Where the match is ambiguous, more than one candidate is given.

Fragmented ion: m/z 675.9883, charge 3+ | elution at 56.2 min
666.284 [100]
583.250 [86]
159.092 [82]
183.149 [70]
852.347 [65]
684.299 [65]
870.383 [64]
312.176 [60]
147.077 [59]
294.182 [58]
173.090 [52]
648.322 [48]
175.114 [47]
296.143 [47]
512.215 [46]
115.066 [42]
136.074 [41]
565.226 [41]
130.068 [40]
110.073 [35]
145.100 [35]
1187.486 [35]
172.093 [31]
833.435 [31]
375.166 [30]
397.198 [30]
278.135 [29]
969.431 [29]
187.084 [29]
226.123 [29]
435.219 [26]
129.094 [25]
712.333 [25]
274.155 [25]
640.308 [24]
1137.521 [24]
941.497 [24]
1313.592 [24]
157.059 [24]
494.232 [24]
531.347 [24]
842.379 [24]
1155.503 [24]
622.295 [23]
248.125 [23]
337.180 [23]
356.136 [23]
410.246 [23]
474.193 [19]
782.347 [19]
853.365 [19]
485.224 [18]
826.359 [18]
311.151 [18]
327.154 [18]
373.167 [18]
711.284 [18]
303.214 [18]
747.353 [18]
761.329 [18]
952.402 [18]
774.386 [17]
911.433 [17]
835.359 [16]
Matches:
- TGHTDATWVEGNTPTPITAG, 0.90
Calculated monoisotopic mass: 2024.9439 Da
Precursor mass error: -0.4 ppm
Backbone bonds with an ion: 8 of 19
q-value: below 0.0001
Protein's organism: Corynebacterium glutamicum
Neutral mass: 2024.943 Da
Annotation: 110.073: immonium H, 147.077: y2, 159.092: immonium W, 248.125: y3, 485.224: b9 2+, 512.215: b5, 565.226: b6-H2O, 583.250: b6, 666.284: b7-H2O, 684.299: b7, 842.379: a8, 852.347: b8-H2O, 870.383: b8, 911.433: y10-NH3, 969.431: b9, 1155.503: b11

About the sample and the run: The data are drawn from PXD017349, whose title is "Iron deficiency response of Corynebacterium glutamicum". Origin (species): Corynebacterium glutamicum ATCC 13032. Cells disrupted by bead beating; soluble proteins digested in solution with trypsin; ultrafiltered through a 10 kDa filter; nanoLC-MS/MS shotgun (DDA) and SWATH-MS on a TripleTOF 6600. Sample conditions: strain: ATCC 13032; genotype: wild type; material: cells; medium: glucose minimal medium; time: late exponential phase; treatment: regular iron; dose: 36 µM iron. Proteolytic enzyme: trypsin. Acquisition instrument: TripleTOF 6600.